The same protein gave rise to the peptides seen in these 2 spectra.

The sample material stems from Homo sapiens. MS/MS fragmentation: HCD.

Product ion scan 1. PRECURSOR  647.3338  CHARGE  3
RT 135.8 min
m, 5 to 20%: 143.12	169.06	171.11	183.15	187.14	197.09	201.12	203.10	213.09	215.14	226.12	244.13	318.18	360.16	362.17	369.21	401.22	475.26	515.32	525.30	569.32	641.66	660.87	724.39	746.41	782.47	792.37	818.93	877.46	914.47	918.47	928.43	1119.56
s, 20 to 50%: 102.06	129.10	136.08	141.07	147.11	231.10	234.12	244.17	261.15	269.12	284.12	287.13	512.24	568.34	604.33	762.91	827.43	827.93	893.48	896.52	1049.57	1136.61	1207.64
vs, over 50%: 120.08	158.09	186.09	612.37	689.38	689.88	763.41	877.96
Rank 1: NATEFGLASGVFTRDINK - 0.99
Assignments:
102.06 E immonium
120.08 F immonium
129.10 y1-H2O
143.12 internal GL-CO
147.11 y1
158.09 a2
169.06 b2-NH3
171.11 internal GL
186.09 b2
203.10 internal TE-CO
213.09 internal TE-H2O
231.10 internal TE
244.13 y2-NH3
261.15 y2
269.12 b3-H2O
287.13 b3
318.18 internal FGL
525.30 y9++
604.33 y11++
641.66 precursor-NH3+++
660.87 y12++
689.38 y13++
689.88 y13++ isotope
746.41 y6
762.91 y14++
827.43 y15++
827.93 y15++ isotope
877.96 y16++
893.48 y7
1049.57 y9
1119.56 y10-NH3
1136.61 y10
1207.64 y11

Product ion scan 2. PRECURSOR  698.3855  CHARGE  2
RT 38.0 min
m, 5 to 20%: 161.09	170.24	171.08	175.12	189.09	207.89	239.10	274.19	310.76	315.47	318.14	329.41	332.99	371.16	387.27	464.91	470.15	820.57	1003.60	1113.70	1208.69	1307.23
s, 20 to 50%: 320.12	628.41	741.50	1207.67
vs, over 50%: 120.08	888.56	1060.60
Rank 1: STFGDFIQLLVR - 0.99
Assignments:
120.08 F immonium
161.09 a2
171.08 b2-H2O
175.12 y1
189.09 b2
274.19 y2
318.14 b3-H2O
320.12 internal FGD
387.27 y3
628.41 y5
741.50 y6
888.56 y7
1003.60 y8
1060.60 y9
1207.67 y10

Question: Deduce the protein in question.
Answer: Cytosolic 10-formyltetrahydrofolate dehydrogenase (ALDH1L1, O75891).

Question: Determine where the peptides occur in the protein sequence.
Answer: STFGDFIQLLVR (382-393), NATEFGLASGVFTRDINK (828-845).

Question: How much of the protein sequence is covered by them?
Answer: 3% (30 of 902 residues).